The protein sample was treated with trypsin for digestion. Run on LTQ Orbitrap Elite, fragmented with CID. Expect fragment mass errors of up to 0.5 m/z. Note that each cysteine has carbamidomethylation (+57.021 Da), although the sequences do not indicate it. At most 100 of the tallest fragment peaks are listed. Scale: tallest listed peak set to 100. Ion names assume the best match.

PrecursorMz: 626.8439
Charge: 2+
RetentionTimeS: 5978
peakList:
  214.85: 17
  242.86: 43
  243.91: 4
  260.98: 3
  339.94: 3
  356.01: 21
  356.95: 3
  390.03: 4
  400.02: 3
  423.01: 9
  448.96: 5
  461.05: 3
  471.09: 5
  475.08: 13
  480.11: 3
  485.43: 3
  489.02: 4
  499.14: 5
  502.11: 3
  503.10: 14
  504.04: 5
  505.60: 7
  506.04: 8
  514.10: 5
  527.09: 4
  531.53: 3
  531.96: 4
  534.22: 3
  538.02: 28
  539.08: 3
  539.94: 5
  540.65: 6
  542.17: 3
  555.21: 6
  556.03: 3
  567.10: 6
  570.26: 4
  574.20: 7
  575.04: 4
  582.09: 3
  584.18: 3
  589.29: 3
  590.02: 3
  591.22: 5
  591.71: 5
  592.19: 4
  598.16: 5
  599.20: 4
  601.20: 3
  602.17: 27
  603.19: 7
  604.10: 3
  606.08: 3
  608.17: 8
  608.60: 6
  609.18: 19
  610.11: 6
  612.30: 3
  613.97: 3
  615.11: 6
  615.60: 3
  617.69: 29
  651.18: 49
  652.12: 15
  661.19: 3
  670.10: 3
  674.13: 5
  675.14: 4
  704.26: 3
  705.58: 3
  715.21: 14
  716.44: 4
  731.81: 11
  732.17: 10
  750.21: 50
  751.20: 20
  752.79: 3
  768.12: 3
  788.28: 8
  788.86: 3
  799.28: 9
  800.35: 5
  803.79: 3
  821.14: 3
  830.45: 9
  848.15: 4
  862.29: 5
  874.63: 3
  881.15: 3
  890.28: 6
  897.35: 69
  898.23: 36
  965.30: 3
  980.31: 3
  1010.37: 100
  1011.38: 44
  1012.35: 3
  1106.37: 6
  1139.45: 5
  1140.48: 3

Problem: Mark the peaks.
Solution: 214.85 (a2) | 242.86 (b2) | 356.01 (b3) | 356.95 (b3 isotope) | 423.01 (y3) | 475.08 (a4) | 503.10 (b4) | 504.04 (b4 isotope) | 506.04 (y8++) | 538.02 (y4) | 539.08 (y4 isotope) | 574.20 (a5) | 584.18 (b5-H2O) | 602.17 (b5) | 603.19 (b5 isotope) | 617.69 (precursor-H2O++) | 651.18 (y5) | 652.12 (y5 isotope) | 715.21 (b6) | 732.17 (y6-H2O) | 750.21 (y6) | 751.20 (y6 isotope) | 830.45 (b7) | 897.35 (y7) | 898.23 (y7 isotope) | 1010.37 (y8) | 1011.38 (y8 isotope) | 1106.37 (b9) | 1139.45 (y9) | 1140.48 (y9 isotope)

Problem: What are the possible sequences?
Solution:
#1 LELFVIDFEK (confidence 99%)

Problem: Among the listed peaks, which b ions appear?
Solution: b2, b3, b4, b5, b6, b7 and b9.

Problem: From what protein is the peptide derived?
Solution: CarD family transcriptional regulator (A4A59_06940, A0A154IRJ9, Rhizobium leguminosarum), residues 44 to 53 (other genes whose proteins hold it: 3).

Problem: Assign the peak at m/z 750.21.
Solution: The peak at m/z 750.21 is y6: the last 6 residues (VIDFEK), charge 1+.

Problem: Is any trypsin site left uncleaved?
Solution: None were missed.